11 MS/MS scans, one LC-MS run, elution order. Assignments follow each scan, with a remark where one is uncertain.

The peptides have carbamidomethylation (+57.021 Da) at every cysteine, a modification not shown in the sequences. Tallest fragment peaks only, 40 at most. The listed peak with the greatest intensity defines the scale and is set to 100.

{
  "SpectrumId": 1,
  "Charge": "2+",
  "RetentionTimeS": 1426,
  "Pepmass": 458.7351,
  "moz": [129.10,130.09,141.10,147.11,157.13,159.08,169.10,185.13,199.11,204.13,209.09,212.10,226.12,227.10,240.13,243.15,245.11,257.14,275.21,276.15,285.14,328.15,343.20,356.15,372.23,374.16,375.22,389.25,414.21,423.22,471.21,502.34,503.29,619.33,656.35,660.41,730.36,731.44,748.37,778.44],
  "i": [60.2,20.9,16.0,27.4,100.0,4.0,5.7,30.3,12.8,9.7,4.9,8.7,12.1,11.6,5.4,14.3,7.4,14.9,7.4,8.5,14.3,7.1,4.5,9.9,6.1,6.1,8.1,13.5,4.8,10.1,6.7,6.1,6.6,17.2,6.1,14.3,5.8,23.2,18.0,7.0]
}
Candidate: APETE(+14.02)VEK (85%)
Molecular formula: C39H65N9O16
Theoretical neutral mass: 915.4549 Da
Precursor mass error: +0.8 ppm
Intensity explained: 40%
Bond coverage: 6 of 7
Neutral mass: 915.456 Da
Peaks accounted for:
m/z 129.10: y1-H2O
m/z 130.09: y1-NH3
m/z 141.10: a2
m/z 147.11: y1
m/z 169.10: b2
m/z 276.15: y2
m/z 328.15: int PET
m/z 356.15: int ETE(+14.02)-H2O
m/z 374.16: int ETE(+14.02)
m/z 375.22: y3
m/z 414.21: y7-H2O(2+)
m/z 423.22: y7(2+)
m/z 471.21: int PETE(+14.02)
m/z 619.33: y5
m/z 730.36: y6-H2O
m/z 748.37: y6

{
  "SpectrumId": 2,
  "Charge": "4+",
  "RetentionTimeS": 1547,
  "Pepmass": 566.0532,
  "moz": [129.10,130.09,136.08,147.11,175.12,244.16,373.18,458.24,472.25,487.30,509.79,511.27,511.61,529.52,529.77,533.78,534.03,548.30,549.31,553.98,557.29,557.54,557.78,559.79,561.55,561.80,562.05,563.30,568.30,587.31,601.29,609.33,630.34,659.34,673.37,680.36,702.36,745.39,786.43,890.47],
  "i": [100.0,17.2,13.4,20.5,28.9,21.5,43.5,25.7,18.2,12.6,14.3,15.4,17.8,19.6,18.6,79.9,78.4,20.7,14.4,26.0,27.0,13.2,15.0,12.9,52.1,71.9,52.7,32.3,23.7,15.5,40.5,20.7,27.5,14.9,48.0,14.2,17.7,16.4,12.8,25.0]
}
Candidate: RTDVETGRPLPHREESRPK via the M+1 peak (99%)
Molecular formula: C94H158N34O31
Theoretical neutral mass: 2259.1832 Da
Intensity explained: 56%
Bond coverage: 10 of 18
Neutral mass: 2260.184 Da (M+1 peak)
Peaks accounted for:
m/z 129.10: y1-H2O
m/z 130.09: y1-NH3
m/z 147.11: y1
m/z 244.16: y2
m/z 373.18: b3
m/z 458.24: b8(2+)
m/z 472.25: b4
m/z 487.30: y4
m/z 553.98: y14(3+)
m/z 559.79: y9-NH3(2+)
m/z 561.55: prec-NH3(4+)
m/z 561.80: prec-NH3(4+) 13C
m/z 562.05: prec-NH3(4+) 13C2
m/z 563.30: b10(2+)
m/z 568.30: y9(2+)
m/z 601.29: b5
m/z 673.37: y11(2+)
m/z 680.36: b12(2+)
m/z 745.39: y6

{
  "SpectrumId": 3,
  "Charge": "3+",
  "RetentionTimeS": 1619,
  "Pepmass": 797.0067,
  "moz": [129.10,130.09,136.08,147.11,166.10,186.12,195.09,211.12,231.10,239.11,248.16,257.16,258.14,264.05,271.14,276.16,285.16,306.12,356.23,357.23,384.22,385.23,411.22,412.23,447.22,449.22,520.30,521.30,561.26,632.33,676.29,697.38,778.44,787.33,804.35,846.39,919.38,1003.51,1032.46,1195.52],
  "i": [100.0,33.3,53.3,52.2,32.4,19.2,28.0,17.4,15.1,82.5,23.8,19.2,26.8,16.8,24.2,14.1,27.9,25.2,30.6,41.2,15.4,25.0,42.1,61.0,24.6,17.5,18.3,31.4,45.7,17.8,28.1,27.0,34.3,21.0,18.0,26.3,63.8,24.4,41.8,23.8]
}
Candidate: HTEYSGKDM(+15.99)QYIDQDNGNEK via the M+1 peak (99%)
Molecular formula: C98H146N28O40S
Theoretical neutral mass: 2386.9972 Da
Intensity explained: 53%
Bond coverage: 10 of 19
Neutral mass: 2387.998 Da (M+1 peak)
Peaks accounted for:
m/z 129.10: y1-H2O
m/z 130.09: y1-NH3
m/z 136.08: imm(Y)
m/z 147.11: y1
m/z 186.12: int GK
m/z 211.12: a2
m/z 231.10: int TE
m/z 239.11: b2
m/z 258.14: y2-H2O
m/z 276.16: y2
m/z 447.22: y4
m/z 561.26: y5
m/z 676.29: y6
m/z 787.33: y7-NH3
m/z 804.35: y7
m/z 919.38: y8
m/z 1032.46: y9
m/z 1195.52: y10

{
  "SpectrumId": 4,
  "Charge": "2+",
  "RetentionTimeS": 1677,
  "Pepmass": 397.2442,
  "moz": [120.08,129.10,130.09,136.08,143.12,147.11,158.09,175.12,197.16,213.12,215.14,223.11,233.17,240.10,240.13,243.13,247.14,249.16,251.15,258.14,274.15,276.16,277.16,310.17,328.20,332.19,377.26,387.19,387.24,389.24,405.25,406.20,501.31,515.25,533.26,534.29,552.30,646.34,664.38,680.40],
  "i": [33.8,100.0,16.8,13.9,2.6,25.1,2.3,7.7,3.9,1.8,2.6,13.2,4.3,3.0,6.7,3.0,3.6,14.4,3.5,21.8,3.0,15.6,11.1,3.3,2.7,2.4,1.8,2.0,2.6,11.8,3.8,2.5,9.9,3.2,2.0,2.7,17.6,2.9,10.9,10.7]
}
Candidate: KYGVGIR via the M+1 peak (75%)
Neutral mass: 792.474 Da (M+1 peak)
Peaks accounted for:
m/z 136.08: imm(Y)
m/z 158.09: y1-NH3
m/z 175.12: y1
m/z 274.15: b2-H2O
m/z 328.20: y3-NH3
m/z 501.31: y5
m/z 664.38: y6

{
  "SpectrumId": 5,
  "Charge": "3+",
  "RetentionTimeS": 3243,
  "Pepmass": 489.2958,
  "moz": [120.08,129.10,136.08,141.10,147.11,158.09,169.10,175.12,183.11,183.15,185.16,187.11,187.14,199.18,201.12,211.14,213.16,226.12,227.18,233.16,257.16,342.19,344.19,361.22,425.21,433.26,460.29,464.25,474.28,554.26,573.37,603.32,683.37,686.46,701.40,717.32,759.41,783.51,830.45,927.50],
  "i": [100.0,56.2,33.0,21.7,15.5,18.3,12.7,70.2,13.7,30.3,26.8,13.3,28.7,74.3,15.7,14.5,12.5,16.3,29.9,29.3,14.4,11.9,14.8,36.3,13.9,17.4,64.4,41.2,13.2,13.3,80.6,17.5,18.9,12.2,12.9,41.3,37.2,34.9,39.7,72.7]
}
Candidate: (+26.02)-LGDKKDPLLVSVR (80%)
Neutral mass: 1464.866 Da
Peaks accounted for:
m/z 158.09: y1-NH3
m/z 175.12: y1
m/z 257.16: y2-NH3
m/z 342.19: b6(2+)
m/z 344.19: y3-NH3
m/z 361.22: y3
m/z 460.29: y4
m/z 573.37: y5
m/z 683.37: b6
m/z 686.46: y6
m/z 783.51: y7

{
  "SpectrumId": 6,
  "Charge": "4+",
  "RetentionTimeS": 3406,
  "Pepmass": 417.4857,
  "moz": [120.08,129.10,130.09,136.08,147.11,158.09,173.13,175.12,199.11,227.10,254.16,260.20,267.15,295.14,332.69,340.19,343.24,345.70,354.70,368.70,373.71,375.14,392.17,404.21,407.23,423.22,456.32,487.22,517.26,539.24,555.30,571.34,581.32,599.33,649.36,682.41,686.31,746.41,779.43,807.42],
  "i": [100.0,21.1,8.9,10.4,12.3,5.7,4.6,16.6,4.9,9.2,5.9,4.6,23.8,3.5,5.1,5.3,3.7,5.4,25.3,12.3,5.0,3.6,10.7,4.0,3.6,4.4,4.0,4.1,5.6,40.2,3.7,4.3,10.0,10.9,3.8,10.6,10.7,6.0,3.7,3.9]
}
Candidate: IPRPFTHAPEIM(+15.99)LK via the M+1 peak (80%)
Neutral mass: 1665.914 Da (M+1 peak)
Peaks accounted for:
m/z 120.08: imm(F)
m/z 129.10: y1-H2O
m/z 130.09: y1-NH3
m/z 147.11: y1
m/z 175.12: b3-H2O(2+)
m/z 260.20: y2
m/z 340.19: int PEI
m/z 343.24: y3-CH4SO
m/z 373.71: y6(2+)
m/z 407.23: y3
m/z 456.32: y4-CH4SO
m/z 487.22: int PEIM(+15.99)
m/z 599.33: int PRPFT
m/z 649.36: y5
m/z 682.41: y6-CH4SO
m/z 746.41: y6

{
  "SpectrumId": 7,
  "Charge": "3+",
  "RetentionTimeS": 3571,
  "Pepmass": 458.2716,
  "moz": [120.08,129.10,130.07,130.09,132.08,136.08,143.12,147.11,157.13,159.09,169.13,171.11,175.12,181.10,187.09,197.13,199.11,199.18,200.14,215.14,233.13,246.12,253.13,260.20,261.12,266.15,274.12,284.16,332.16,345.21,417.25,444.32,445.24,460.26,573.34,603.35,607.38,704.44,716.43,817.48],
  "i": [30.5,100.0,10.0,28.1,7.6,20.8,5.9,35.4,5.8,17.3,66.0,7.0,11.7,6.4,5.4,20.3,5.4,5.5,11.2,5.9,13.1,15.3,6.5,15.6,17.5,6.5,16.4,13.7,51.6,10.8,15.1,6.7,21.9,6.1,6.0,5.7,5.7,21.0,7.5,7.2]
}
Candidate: PVSWAKPYAIIK (99%)
Molecular formula: C68H105N15O15
Theoretical neutral mass: 1371.7915 Da
Precursor mass error: +1.1 ppm
Intensity explained: 65%
Bond coverage: 7 of 11
Neutral mass: 1371.793 Da
Peaks accounted for:
m/z 129.10: y1-H2O
m/z 130.09: y1-NH3
m/z 136.08: imm(Y)
m/z 147.11: y1
m/z 159.09: imm(W)
m/z 169.13: a2
m/z 197.13: b2
m/z 260.20: y2
m/z 266.15: b3-H2O
m/z 284.16: b3
m/z 332.16: int PYA
m/z 444.32: y4
m/z 445.24: int PYAI
m/z 460.26: int AKPY
m/z 607.38: y5
m/z 704.44: y6

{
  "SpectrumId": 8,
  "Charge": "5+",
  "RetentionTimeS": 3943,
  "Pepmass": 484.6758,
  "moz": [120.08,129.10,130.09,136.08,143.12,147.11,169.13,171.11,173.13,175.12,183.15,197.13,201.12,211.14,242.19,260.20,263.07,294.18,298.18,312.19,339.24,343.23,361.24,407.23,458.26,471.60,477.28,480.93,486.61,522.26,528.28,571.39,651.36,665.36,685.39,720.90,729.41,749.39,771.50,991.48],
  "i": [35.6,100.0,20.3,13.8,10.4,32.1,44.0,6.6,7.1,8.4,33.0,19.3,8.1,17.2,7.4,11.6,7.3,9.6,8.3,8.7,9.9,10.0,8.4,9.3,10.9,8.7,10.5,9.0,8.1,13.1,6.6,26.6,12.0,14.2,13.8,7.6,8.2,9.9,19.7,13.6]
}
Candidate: KPIKPDGKLDLDHIVNLDM(+15.99)LK via the M+1 peak (90%)
Molecular formula: C108H184N28O32S
Theoretical neutral mass: 2417.3352 Da
Intensity explained: 43%
Bond coverage: 7 of 20
Neutral mass: 2418.343 Da (M+1 peak)
Peaks accounted for:
m/z 129.10: y1-H2O
m/z 130.09: y1-NH3
m/z 147.11: y1
m/z 242.19: y2-H2O
m/z 260.20: y2
m/z 339.24: b3
m/z 343.23: y3-CH4SO
m/z 407.23: y3
m/z 458.26: y4-CH4SO
m/z 486.61: b13(3+)
m/z 522.26: y4
m/z 685.39: y6-CH4SO
m/z 720.90: b13-NH3(2+)
m/z 729.41: b13(2+)
m/z 749.39: y6

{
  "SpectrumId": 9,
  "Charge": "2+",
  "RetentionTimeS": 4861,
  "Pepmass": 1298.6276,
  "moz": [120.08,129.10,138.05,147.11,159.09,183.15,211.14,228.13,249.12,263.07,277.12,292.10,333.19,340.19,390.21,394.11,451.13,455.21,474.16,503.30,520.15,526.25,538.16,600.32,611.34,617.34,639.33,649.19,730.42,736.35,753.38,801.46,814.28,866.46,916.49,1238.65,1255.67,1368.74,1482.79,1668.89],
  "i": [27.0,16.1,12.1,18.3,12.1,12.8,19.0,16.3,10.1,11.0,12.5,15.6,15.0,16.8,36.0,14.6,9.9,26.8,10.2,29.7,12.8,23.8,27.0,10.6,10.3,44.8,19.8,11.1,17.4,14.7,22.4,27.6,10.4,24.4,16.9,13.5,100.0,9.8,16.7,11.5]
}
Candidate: FESGMM(+15.99)DLSVNIPLEDALNLGWK via the M+1 peak (55%); or FESGM(+15.99)MDLSVNIPLEDALNLGWK via the M+1 peak (45%)
The site of the modification is ambiguous.
Neutral mass: 2595.241 Da (M+1 peak)
Peaks accounted for (top candidate):
m/z 120.08: imm(F)
m/z 129.10: y1-H2O
m/z 147.11: y1
m/z 159.09: imm(W)
m/z 183.15: int IP-CO
m/z 211.14: int IP
m/z 228.13: int NI
m/z 249.12: a2
m/z 263.07: int M(+15.99)D
m/z 277.12: b2
m/z 333.19: y2
m/z 340.19: int PLE
m/z 390.21: y3
m/z 394.11: int MM(+15.99)D
m/z 451.13: int GMM(+15.99)D
m/z 455.21: int PLED
m/z 503.30: y4
m/z 526.25: int PLEDA
m/z 600.32: y5-NH3
m/z 617.34: y5
m/z 639.33: int PLEDAL
m/z 730.42: y6
m/z 801.46: y7
m/z 814.28: b7
m/z 916.49: y8
m/z 1238.65: y11-NH3
m/z 1255.67: y11
m/z 1368.74: y12
m/z 1482.79: y13
m/z 1668.89: y15

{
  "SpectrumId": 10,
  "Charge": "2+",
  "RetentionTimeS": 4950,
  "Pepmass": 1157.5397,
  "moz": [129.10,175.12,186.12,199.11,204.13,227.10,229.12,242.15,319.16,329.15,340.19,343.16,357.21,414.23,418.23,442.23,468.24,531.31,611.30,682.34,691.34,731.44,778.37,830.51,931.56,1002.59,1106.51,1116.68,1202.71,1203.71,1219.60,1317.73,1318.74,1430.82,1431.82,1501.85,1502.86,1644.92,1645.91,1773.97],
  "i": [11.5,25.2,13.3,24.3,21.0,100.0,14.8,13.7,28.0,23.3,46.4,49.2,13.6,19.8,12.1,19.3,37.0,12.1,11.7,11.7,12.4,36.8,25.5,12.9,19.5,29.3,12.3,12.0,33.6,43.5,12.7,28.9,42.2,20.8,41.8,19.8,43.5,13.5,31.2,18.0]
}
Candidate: LDNVMYMN(+0.98)IINDVSCLVDGK (90%)
Molecular formula: C98H160N24O34S3
Theoretical neutral mass: 2313.0691 Da
Precursor mass error: -1.8 ppm
Intensity explained: 28%
Bond coverage: 11 of 19
Neutral mass: 2313.065 Da
Peaks accounted for:
m/z 129.10: y1-H2O
m/z 186.12: y2-H2O
m/z 204.13: y2
m/z 229.12: b2
m/z 319.16: y3
m/z 329.15: int DNV
m/z 343.16: b3
m/z 414.23: a4
m/z 418.23: y4
m/z 442.23: b4
m/z 531.31: y5
m/z 691.34: y6
m/z 778.37: y7
m/z 1106.51: y10
m/z 1219.60: y11

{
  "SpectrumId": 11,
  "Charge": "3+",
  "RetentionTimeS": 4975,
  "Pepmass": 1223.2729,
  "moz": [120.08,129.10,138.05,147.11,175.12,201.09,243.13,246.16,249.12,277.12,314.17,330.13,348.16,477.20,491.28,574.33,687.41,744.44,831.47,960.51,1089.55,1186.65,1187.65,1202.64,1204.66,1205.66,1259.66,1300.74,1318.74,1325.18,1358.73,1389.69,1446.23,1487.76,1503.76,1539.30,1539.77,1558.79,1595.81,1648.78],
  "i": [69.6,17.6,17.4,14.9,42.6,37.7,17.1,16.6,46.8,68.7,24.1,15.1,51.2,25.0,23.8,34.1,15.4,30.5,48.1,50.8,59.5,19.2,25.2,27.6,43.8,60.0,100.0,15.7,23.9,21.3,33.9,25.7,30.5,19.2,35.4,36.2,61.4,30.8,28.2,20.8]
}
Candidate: FEAELADLESEEERLSFLAEVGLEESGLSQLAR via the M+1 peak (99%)
Molecular formula: C159H252N40O59
Theoretical neutral mass: 3665.7948 Da
Intensity explained: 73%
Bond coverage: 20 of 32
Neutral mass: 3666.797 Da (M+1 peak)
Peaks accounted for:
m/z 120.08: imm(F)
m/z 175.12: y1
m/z 201.09: int EA
m/z 243.13: int EL
m/z 246.16: y2
m/z 249.12: a2
m/z 277.12: b2
m/z 314.17: int AEL
m/z 330.13: int EAE
m/z 348.16: b3
m/z 477.20: b4
m/z 574.33: y5
m/z 687.41: y6
m/z 744.44: y7
m/z 831.47: y8
m/z 960.51: y9
m/z 1089.55: y10
m/z 1202.64: y11
m/z 1259.66: y12
m/z 1325.18: y24(2+)
m/z 1358.73: y13
m/z 1389.69: y25(2+)
m/z 1446.23: y26(2+)
m/z 1487.76: y14
m/z 1503.76: y27(2+)
m/z 1558.79: y15
m/z 1595.81: y29(2+)

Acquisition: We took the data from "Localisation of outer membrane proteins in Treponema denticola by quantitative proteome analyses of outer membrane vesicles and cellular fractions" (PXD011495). Organism(s): Treponema denticola ATCC 35405. Sample details: strain: ATCC 35405. Peptides were produced with trypsin as the protease. Recorded on Q Exactive.